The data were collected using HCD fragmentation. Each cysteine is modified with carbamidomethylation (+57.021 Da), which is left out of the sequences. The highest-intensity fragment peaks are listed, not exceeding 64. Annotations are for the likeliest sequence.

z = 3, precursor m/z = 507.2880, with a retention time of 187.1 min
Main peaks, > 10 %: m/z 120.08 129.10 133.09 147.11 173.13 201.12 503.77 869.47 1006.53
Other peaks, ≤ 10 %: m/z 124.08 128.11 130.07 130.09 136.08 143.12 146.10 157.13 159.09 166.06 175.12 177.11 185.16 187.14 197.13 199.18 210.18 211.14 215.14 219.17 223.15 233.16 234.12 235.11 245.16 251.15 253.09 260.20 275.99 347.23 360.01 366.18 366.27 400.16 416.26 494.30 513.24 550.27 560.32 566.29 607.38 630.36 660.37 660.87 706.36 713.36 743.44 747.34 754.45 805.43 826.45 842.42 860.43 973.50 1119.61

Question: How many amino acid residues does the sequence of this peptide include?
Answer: It contains 13 residues.

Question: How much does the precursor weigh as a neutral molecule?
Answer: 1518.842 Da, from (m/z − 1.00728) × 3.

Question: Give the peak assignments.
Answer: y1 +K at 147.11, y2 +L at 260.20, y3 +S at 347.23, y4 +F at 494.30, y5 +L at 607.38, y6 +F at 754.45, y7 +D at 869.47, y8 +H at 1006.53, y8^2 at 503.77, y9 +I at 1119.61, y9^2 at 560.32, y11^2 +TV at 660.37, b2 +SL at 201.12, y1-H2O at 129.10, y1-NH3 at 130.09, a2 at 173.13, int LT-CO at 187.14, int LT-H2O at 197.13, int LT at 215.14, int IH-CO at 223.15, int FS at 235.11, int IH at 251.15, int HD at 253.09, int IHD at 366.18, int HDF at 400.16, int IHDF at 513.24, F immonium at 120.08

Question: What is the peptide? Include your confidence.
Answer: SLTVIHDFLFSLK
Conf.: 0.99

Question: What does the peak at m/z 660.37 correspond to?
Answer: The identity of the m/z 660.37 peak is y11^2: the last 11 residues (TVIHDFLFSLK), charge 2+.

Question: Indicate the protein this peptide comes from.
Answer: FAS-associated factor 2 (FAF2, Q96CS3), residues 383 to 395.

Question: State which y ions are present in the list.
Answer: y1, y2, y3, y4, y5, y6, y7, y8, y9 and y11.